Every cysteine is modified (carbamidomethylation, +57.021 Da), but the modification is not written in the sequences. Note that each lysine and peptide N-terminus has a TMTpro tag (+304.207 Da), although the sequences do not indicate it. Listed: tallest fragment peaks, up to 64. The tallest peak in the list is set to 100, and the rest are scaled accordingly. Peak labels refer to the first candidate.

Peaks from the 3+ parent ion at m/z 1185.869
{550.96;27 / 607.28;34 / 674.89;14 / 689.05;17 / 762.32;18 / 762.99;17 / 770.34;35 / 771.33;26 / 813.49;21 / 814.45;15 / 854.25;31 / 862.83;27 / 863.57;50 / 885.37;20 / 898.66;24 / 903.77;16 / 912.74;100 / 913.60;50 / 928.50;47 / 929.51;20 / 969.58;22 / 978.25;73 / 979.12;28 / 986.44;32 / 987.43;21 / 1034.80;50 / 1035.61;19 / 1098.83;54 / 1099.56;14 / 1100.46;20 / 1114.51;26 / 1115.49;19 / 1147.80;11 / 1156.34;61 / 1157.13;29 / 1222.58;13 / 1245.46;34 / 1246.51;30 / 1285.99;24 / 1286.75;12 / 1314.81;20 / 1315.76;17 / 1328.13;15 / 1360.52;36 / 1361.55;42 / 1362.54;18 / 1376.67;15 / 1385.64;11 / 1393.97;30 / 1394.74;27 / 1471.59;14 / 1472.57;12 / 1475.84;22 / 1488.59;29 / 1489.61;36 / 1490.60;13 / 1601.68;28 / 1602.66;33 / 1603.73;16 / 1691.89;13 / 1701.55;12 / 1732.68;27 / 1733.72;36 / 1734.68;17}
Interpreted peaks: 607.28: y5, 770.34: y6 +Y, 885.37: y7 +D, 986.44: y8 +T, 1114.51: y9 +Q, 1245.46: y10 +M, 1360.52: y11 +D, 1488.59: y12 +Q, 1601.68: y13 +L, 1732.68: y14 +M, 1314.81: y22 2+, 813.49: b5, 928.50: b6 +N[Deamidated], 1100.46: b8 +GD, 550.96: b8 2+, 1376.67: b10 +LY, 689.05: b10 2+, 762.32: b11 2+ +F, 862.83: b13 2+ +SN, 912.74: b14 2+ +V, 978.25: b15 2+ +M, 1034.80: b16 2+ +L, 1098.83: b17 2+ +Q, 1156.34: b18 2+ +D, 1393.97: b22 2+, 1471.59: y12-NH3, 1285.99: y21 2+ or b20 2+, 929.51: b6 13C, 987.43: y8 13C, 1115.49: y9 13C, 1246.51: y10 13C, 1472.57: y12-NH3 13C, 1602.66: y13 13C
Leading candidate: VSQGHN[Deamidated]GDLYFSNVMLQDMQTDYSCNAR (85%)
Cleavages seen: 16 of 27
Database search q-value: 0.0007
From protein: Neurofascin (NFASC, O94856)
Organism: Homo sapiens
Neutral mass: 3554.585 Da
Order not fixed by the main ion series: V1-H5, G7-D8, L9-Y10, S12-N13, S24-R28

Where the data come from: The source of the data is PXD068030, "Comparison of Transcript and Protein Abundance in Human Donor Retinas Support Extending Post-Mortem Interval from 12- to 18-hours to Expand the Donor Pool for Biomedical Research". The sample analysed here came from Homo sapiens. Sample conditions: material: retina (macular punch inferior to fovea); mixed in multiplex: post-mortem interval 12 h and 18 h, 7 donors; fraction: high pH fraction 23% acetonitrile. Digestion was done with trypsin. Precursors were fragmented using CID; instrument: Orbitrap Eclipse. Low-resolution MS/MS; allow 0.5 m/z on fragment masses.